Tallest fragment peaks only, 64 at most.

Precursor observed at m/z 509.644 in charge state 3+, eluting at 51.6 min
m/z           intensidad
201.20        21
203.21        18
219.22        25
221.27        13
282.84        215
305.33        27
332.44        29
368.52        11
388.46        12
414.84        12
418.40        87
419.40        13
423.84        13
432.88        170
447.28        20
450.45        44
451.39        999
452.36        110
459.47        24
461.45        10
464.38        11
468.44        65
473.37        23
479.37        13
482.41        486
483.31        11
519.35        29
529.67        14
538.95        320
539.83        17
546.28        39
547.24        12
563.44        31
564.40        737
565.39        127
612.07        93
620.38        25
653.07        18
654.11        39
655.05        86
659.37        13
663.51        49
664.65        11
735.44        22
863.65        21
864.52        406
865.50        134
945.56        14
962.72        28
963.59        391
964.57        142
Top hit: [+304.2054]-LTTDEVIK[+304.2054] (99%)
Explained intensity: 85% | Backbone bonds with an ion: 7 of 7 | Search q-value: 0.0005 | Order not shown by the fragments: none
Peak assignments: 282.84: y2++, 332.44: y3++, 418.40: b1, 419.40: b1 iso1, 432.88: b5++, 451.39: y1, 452.36: y1 iso1, 473.37: b6-H2O++, 482.41: b6++, 519.35: b2, 538.95: b7++, 564.40: y2, 565.39: y2 iso1, 620.38: b3, 663.51: y3, 664.65: y3 iso1, 735.44: b4, 864.52: b5, 865.50: b5 iso1, 963.59: b6, 964.57: b6 iso1

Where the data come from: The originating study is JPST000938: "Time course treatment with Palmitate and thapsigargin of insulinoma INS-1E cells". The sample was obtained from Rattus rattus. Experimental condition: material: INS-1E insulinoma cells; strain: INS-1E. Enzyme: trypsin. The mass spectrometer used was LTQ Orbitrap Velos, with CID as the fragmentation method. Fragments were measured at unit resolution, so match them within 0.5 m/z.